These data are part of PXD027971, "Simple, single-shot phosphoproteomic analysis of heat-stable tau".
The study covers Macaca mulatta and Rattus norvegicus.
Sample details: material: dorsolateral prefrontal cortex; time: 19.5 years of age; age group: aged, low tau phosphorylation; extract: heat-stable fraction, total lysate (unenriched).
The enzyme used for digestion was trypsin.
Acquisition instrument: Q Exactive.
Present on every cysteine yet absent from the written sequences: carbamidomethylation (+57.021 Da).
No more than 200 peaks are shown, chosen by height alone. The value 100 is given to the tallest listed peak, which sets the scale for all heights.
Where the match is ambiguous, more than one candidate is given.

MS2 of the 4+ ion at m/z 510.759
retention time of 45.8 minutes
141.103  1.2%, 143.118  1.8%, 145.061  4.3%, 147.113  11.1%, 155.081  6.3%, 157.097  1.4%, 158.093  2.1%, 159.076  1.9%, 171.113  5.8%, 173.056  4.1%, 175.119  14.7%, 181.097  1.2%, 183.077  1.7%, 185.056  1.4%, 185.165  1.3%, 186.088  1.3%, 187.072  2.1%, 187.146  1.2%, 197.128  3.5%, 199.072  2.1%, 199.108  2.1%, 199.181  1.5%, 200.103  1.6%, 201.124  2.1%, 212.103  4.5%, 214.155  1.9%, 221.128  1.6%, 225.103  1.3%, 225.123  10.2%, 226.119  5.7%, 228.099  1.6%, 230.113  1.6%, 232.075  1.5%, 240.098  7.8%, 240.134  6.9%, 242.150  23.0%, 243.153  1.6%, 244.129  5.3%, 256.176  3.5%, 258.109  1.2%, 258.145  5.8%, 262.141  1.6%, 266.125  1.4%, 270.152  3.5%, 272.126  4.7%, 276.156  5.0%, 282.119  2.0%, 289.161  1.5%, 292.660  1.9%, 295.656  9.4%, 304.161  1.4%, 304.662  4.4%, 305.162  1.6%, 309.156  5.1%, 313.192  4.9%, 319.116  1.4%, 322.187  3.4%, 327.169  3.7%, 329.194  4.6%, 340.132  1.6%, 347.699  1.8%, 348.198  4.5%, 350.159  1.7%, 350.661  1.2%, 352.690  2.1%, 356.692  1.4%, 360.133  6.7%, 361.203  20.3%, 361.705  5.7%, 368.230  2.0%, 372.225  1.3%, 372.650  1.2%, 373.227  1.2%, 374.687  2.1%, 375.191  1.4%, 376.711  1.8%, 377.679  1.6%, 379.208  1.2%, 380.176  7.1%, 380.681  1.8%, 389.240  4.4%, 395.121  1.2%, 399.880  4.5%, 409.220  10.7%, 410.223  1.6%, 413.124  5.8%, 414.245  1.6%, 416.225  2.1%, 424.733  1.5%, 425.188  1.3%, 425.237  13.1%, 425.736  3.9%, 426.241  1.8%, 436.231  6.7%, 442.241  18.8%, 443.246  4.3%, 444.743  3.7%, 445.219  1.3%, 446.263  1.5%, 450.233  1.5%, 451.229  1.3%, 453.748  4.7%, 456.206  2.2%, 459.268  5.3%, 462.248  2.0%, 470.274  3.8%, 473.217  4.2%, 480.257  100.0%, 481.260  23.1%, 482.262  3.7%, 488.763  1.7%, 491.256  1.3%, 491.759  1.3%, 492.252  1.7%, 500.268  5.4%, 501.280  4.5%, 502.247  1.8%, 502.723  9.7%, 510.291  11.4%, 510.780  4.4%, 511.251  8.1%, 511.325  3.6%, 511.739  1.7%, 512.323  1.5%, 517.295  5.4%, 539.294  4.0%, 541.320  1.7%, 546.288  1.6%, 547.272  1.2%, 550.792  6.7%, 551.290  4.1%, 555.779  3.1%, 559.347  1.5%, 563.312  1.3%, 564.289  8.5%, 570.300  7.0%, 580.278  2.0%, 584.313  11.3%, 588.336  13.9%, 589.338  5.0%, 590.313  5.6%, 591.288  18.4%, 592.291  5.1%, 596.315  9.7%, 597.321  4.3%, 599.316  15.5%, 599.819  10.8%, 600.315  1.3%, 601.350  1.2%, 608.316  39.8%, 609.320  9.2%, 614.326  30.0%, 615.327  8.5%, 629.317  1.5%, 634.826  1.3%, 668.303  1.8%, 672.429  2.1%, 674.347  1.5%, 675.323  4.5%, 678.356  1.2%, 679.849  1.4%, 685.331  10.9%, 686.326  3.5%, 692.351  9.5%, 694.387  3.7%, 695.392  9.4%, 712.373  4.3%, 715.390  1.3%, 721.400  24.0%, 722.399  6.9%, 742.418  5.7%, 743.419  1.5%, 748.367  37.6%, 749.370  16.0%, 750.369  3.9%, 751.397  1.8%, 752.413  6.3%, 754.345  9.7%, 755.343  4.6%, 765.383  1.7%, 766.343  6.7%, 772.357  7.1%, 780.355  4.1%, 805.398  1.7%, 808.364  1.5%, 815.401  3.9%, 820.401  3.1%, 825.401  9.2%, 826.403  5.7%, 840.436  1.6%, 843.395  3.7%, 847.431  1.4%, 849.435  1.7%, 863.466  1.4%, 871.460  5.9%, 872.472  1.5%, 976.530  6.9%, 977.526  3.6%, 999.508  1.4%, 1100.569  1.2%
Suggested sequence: RVGEQDSAPTQEKPTSPGR
ID confidence: 99%
Mods: none
Monoisotopic mass: 2039.0032 Da
Cleavages seen: 14 of 18
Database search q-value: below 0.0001
Fragment annotation:
175.119,y1
329.194,y3
416.225,y4
614.326,y6
742.418,y7
871.460,y8
436.231,y8 2+
999.508,y9
500.268,y9 2+
1100.569,y10
550.792,y10 2+
599.316,y11 2+
399.880,y11 3+
634.826,y12 2+
678.356,y13 2+
256.176,b2
442.241,b4
570.300,b5
685.331,b6
772.357,b7
843.395,b8
158.093,y1-NH3
200.103,y4-NH3 2+
596.315,y6-H2O
491.256,y9-H2O 2+
491.759,y9-NH3 2+
590.313,y11-H2O 2+
668.303,b6-NH3
754.345,b7-H2O
377.679,b7-H2O 2+
414.245,a4
815.401,a8
309.156,int PTQ-H2O
327.169,int PTQ
456.206,int PTQE
443.246,b4 M+1
551.290,y10 2+ M+1
597.321,y6-H2O M+1
599.819,y11 2+ M+1
600.315,y11 2+ M+2
615.327,y6 M+1
743.419,y7 M+1
755.343,b7-H2O M+1
Looks chimeric with: DGVCAQIEK (2+), giving y1 147.113, b2 173.056, b3 272.126, y2 276.156, y3 389.240, y4 517.295, y5 588.336, y6 748.367, y7 847.431